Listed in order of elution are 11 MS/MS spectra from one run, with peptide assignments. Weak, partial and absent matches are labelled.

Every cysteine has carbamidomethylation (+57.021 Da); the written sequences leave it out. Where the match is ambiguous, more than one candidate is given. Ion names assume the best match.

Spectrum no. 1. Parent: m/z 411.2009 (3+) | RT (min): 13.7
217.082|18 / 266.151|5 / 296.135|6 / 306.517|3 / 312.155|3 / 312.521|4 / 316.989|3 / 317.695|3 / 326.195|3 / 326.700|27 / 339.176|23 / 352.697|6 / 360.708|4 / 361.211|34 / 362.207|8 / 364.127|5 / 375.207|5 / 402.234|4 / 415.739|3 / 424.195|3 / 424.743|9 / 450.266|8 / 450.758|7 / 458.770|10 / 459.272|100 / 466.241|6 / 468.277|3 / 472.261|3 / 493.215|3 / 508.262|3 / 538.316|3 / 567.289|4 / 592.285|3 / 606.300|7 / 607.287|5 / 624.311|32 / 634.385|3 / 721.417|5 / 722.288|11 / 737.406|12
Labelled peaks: no assignments
Peptide call: unknown

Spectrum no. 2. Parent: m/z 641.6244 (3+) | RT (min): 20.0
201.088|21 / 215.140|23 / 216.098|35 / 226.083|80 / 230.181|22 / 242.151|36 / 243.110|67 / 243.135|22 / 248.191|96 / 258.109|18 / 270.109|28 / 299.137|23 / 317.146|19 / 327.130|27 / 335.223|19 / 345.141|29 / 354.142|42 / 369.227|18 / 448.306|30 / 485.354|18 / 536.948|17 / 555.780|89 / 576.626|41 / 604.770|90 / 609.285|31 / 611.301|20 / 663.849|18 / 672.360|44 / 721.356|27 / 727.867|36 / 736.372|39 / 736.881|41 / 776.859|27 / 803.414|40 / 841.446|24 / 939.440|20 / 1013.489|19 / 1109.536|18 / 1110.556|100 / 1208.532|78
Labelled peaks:
1110.556: y11-H3PO4
604.770: y11(2+)
555.780: y11-H3PO4(2+)
1208.532: y11
242.151: b3
216.098: int. SGA
345.141: int. ESGA
270.109: int. PGD
327.130: int. PGDG
841.446: y8-H3PO4
335.223: int. TTK[+4.0251]
258.109: int. GAE
485.354: y4
Peptide call: AGLESGAEPGDGDS[+79.9663]DTTK[+4.0251]K[+4.0251] (prob. 0.85)

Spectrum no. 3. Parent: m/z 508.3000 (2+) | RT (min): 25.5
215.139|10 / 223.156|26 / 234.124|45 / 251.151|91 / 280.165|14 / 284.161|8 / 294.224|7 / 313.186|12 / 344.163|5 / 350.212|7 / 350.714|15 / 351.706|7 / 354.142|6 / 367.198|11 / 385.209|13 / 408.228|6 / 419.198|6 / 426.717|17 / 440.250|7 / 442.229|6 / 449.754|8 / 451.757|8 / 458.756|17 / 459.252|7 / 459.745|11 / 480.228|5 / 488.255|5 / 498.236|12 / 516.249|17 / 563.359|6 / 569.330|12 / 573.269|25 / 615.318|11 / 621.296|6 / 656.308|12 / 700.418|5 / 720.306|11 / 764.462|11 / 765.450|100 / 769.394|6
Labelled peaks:
765.450: y7
251.151: b2
223.156: a2
516.249: int. PVSTM
385.209: int. PVST
569.330: y5
615.318: int. PVSTMV
284.161: int. PVS
451.757: y8(2+)
419.198: int. VSTM
Peptide call: IHPVSTMVK[+4.0251] (prob. 0.55)

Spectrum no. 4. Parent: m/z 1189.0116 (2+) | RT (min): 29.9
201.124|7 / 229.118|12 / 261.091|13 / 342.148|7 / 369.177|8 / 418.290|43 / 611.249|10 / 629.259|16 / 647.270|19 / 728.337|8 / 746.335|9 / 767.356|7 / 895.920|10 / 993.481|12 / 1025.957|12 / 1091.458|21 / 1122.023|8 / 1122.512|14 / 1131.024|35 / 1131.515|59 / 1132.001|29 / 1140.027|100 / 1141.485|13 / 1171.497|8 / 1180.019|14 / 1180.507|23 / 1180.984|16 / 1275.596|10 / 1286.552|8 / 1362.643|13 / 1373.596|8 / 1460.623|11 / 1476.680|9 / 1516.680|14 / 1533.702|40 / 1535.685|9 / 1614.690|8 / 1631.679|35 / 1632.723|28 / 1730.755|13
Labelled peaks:
1533.702: y15
1516.680: y15-NH3
1362.643: y13
229.118: b2
1275.596: y12
1476.680: y14
201.124: a2
767.356: y15(2+)
Peptide call: EVM[+15.9949]ES[+79.9663]AVGNSSGSGQNEESPRK at M+2 (prob. 0.60)

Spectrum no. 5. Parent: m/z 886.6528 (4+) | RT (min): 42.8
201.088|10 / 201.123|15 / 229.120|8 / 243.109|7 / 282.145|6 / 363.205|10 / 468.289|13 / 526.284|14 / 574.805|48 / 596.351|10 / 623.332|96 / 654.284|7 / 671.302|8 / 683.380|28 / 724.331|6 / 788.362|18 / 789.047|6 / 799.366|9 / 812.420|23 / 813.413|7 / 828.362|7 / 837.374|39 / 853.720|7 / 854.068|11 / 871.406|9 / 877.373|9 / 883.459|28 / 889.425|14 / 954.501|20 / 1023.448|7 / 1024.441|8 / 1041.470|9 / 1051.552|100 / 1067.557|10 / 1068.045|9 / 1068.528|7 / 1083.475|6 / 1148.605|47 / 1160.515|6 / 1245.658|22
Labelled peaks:
1051.552: y10
623.332: y12(2+)
574.805: y11(2+)
1148.605: y11
883.459: y8
683.380: y6
812.420: y7
1245.658: y12
954.501: y9
201.123: a2
526.284: y10(2+)
468.289: y4
363.205: int. PPPA
596.351: y5
201.088: int. AE
1067.557: y20(2+)
799.366: b7
1041.470: b9
229.120: b2
671.302: b6
1024.441: b9-NH3
654.284: b6-NH3
1023.448: b9-H2O
243.109: int. NQ
282.145: b3-H2O
Peptide call: EVAENQQNQSS[+79.9663]DPEEEK[+4.0251]GSQPPPAAESQSSLR[+6.0201] (prob. 0.50); or EVAENQQNQS[+79.9663]SDPEEEK[+4.0251]GSQPPPAAESQSSLR[+6.0201] (prob. 0.25); or EVAENQQNQSSDPEEEK[+4.0251]GS[+79.9663]QPPPAAESQSSLR[+6.0201] (prob. 0.15)
The site of the modification is ambiguous.

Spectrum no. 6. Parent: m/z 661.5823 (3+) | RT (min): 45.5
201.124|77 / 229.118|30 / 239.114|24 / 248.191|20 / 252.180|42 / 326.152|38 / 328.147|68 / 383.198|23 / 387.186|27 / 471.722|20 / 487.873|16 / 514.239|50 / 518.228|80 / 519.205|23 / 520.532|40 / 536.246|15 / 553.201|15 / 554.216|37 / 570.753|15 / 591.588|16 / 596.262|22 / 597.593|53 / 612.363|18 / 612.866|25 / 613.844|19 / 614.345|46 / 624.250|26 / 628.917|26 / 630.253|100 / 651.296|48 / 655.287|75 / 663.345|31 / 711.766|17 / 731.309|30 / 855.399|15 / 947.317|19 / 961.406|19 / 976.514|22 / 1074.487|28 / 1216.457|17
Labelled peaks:
201.124: a2
514.239: y4
651.296: y5
326.152: y5(2+)
229.118: b2
628.917: p-H3PO4(3+)
383.198: y3
947.317: b8-H3PO4
536.246: b5-H3PO4
Peptide call: DLTHS[+79.9663]DS[+79.9663]ESSLHMSDR[+6.0201] (prob. 0.20); or DLTHS[+79.9663]DSES[+79.9663]SLHMSDR[+6.0201] (prob. 0.15); or DLTHSDSES[+79.9663]S[+79.9663]LHMSDR[+6.0201] (prob. 0.10); or DLTHS[+79.9663]DSESS[+79.9663]LHMSDR[+6.0201] (prob. 0.10)
The site of the modification is ambiguous.

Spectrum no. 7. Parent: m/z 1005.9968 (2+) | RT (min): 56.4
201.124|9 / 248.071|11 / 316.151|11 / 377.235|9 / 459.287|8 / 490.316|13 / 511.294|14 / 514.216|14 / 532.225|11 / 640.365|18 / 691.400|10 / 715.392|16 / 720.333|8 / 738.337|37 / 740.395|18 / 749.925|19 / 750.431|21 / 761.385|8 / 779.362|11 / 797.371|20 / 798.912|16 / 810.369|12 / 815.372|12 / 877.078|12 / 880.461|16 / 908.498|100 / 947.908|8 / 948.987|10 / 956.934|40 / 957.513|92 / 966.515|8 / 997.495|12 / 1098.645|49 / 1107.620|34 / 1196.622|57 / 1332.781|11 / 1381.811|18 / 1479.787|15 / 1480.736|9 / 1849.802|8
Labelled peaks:
1196.622: y11
1098.645: y11-H3PO4
738.337: y6
797.371: b8-H2O
640.365: y6-H3PO4
1381.811: y14-H3PO4
740.395: y14(2+)
1479.787: y14
514.216: b5-H2O
997.495: p-NH3(2+)
815.372: b8
532.225: b5
316.151: b3
691.400: y14-H3PO4(2+)
201.124: b2
377.235: y3
459.287: int. PSAAK[+4.0251]
720.333: y6-H2O
Peptide call: SLDSEPSVPSAAK[+4.0251]PPS[+79.9663]PEK[+4.0251] (prob. 0.90)

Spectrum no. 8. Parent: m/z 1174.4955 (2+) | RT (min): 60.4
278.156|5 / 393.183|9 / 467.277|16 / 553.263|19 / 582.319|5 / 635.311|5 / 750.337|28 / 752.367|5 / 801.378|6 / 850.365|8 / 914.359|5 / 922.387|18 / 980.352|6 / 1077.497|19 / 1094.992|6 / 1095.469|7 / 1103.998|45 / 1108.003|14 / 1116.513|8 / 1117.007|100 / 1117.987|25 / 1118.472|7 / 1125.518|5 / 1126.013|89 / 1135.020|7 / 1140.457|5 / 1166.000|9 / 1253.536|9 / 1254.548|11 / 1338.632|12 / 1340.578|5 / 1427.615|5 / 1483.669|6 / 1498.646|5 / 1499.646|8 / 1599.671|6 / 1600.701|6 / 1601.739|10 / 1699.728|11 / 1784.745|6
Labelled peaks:
750.337: b6
922.387: b8
467.277: y5
1254.548: b11 iso1
393.183: b3
1253.536: b11
1166.000: p-NH3(2+)
1499.646: b14 iso1
635.311: b5
1498.646: b14
1140.457: b10
1427.615: b13
752.367: y8-H3PO4
1125.518: p-H3PO4(2+)
1340.578: b12
278.156: b2
Peptide call: R[+6.0201]DDIEDGDSMISSATS[+79.9663]DTGSAK[+4.0251] (prob. 0.75); or R[+6.0201]DDIEDGDSMISSAT[+79.9663]SDTGSAK[+4.0251] (prob. 0.20)
The site of the modification is ambiguous.

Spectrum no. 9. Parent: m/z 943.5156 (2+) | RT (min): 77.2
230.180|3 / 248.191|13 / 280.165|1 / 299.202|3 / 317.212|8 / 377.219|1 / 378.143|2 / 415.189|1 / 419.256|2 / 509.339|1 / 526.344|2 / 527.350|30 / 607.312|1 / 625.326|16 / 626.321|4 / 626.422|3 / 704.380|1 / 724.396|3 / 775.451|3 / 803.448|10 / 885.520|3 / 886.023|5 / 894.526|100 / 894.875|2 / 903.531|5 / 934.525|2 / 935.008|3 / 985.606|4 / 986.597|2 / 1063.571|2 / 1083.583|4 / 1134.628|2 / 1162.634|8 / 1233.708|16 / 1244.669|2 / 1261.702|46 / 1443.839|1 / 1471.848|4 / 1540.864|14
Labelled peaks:
894.526: p-H3PO4(2+)
1261.702: b11
527.350: y5-H3PO4
625.326: y5
1233.708: a11
1540.864: b14-H3PO4
248.191: y2
803.448: b7
1162.634: b10
317.212: y3-H3PO4
1471.848: b13
1083.583: y9
985.606: y9-H3PO4
775.451: a7
230.180: y2-H2O
724.396: y6
935.008: p-NH3(2+)
626.422: y6-H3PO4
1063.571: b9
378.143: int. PLS[+79.9663]
1244.669: b11-NH3
1443.839: a13
415.189: y3
607.312: y5-H2O
704.380: b6
Peptide call: R[+6.0201]SPQQTVPYVVPLS[+79.9663]PK[+4.0251] (prob. 0.90)

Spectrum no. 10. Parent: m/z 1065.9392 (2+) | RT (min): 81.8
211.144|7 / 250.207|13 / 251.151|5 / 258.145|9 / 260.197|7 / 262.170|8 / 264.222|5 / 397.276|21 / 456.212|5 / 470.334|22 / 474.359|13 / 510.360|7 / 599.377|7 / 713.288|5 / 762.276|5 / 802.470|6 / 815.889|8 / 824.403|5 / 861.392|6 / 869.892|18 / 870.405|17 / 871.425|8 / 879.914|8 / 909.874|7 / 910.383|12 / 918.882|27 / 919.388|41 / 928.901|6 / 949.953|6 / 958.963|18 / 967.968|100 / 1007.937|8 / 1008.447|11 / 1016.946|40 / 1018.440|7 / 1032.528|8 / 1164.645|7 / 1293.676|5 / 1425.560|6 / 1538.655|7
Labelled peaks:
1016.946: p-H3PO4(2+)
397.276: y3
250.207: y2
1032.528: y8
510.360: y4
1164.645: y9
802.470: y6
762.276: b13-H3PO4(2+)
1293.676: y10
Peptide call: ASES[+79.9663]S[+79.9663]SEEK[+4.0251]DDYEIFVK[+4.0251] (prob. 0.20); or AS[+79.9663]ESSS[+79.9663]EEK[+4.0251]DDYEIFVK[+4.0251] (prob. 0.15); or AS[+79.9663]ESS[+79.9663]SEEK[+4.0251]DDYEIFVK[+4.0251] (prob. 0.15); or AS[+79.9663]ES[+79.9663]SSEEK[+4.0251]DDYEIFVK[+4.0251] (prob. 0.10)
The site of the modification is ambiguous.

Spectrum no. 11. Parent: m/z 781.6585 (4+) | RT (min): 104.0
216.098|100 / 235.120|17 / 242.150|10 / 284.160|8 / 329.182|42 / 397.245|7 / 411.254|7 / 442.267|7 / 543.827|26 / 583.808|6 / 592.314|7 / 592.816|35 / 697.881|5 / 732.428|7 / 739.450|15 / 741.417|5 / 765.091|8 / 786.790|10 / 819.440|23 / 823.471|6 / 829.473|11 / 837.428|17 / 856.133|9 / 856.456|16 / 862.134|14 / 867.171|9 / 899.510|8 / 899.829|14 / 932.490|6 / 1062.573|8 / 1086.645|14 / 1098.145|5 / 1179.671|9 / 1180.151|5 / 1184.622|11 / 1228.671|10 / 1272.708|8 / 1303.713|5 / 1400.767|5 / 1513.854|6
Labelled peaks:
216.098: b2
329.182: b3
592.816: y9(2+)
543.827: y9-H3PO4(2+)
837.428: y6
235.120: int. PH
739.450: y6-H3PO4
1086.645: y9-H3PO4
1184.622: y9
242.150: int. LQ
1228.671: y21-H3PO4(2+)
442.267: b4
411.254: y3
583.808: y9-H2O(2+)
932.490: y23(3+)
697.881: y11(2+)
Peptide call: TNILQYASTR[+6.0201]PPTLS[+79.9663]PIPHIPR[+6.0201]S[+79.9663]PYK[+4.0251] (prob. 0.55); or TNILQYAS[+79.9663]TR[+6.0201]PPTLSPIPHIPR[+6.0201]S[+79.9663]PYK[+4.0251] (prob. 0.15); or TNILQYASTR[+6.0201]PPT[+79.9663]LSPIPHIPR[+6.0201]S[+79.9663]PYK[+4.0251] (prob. 0.05); or TNILQYAST[+79.9663]R[+6.0201]PPTLSPIPHIPR[+6.0201]S[+79.9663]PYK[+4.0251] (prob. 0.05)
The site of the modification is ambiguous.

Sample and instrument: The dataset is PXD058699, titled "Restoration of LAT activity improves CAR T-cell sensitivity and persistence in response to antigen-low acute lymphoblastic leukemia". The sample under study is from Homo sapiens. Sample conditions: strain: Jurkat (CD22BBz CAR clone) co-incubated with NALM6; material: cells; time: 15 min co-incubation; extract: phosphopeptides (TiO2 and Fe-NTA enrichment); fraction: high pH fraction 6. Cleavage enzyme: trypsin. MS instrument: Q Exactive HF-X | fragmentation: HCD.